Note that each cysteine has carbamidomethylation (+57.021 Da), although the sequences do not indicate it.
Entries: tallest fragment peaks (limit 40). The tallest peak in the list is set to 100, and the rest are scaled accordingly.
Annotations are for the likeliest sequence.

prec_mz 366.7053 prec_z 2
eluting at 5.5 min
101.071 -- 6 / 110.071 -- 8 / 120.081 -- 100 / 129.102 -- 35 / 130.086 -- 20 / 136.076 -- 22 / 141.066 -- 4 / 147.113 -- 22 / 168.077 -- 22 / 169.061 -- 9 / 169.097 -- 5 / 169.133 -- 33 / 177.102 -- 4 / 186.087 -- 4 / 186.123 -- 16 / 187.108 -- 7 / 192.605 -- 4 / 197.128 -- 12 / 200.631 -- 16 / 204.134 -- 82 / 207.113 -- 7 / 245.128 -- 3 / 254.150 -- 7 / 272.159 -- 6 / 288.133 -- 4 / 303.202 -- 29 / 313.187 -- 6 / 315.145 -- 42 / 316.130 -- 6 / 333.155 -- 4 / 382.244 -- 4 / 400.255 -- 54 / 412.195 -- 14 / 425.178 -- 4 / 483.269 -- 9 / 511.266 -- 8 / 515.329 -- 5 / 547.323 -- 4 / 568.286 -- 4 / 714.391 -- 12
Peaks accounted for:
- 147.113: y1 +K
- 204.134: y2 +G
- 303.202: y3 +V
- 400.255: y4 +P
- 200.631: y4++
- 547.323: y5 +F
- 186.087: b2 +QG
- 333.155: b3 +F
- 129.102: y1-H2O
- 130.086: y1-NH3
- 186.123: y2-H2O
- 187.108: y2-NH3
- 382.244: y4-H2O
- 168.077: b2-H2O
- 169.061: b2-NH3
- 315.145: b3-H2O
- 316.130: b3-NH3
- 412.195: b4-H2O
- 511.266: b5-H2O
- 568.286: b6-H2O
- 101.071: a1
- 169.133: int PV-CO
- 197.128: int PV
- 245.128: int FP
- 254.150: int PVG
- 120.081: imm F
Likeliest peptide: QGFPVGK
P(correct): 99%
Formula: C34H53N9O9 | Mass error: -0.8 ppm | Neutral mass: 731.396 Da | Residues whose order the peaks leave open: Q1-G2

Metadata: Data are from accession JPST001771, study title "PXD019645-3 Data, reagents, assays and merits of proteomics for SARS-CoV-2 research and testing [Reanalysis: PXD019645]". Experimental condition: material: cells. Protease used: trypsin. The instrument was Orbitrap Fusion Lumos.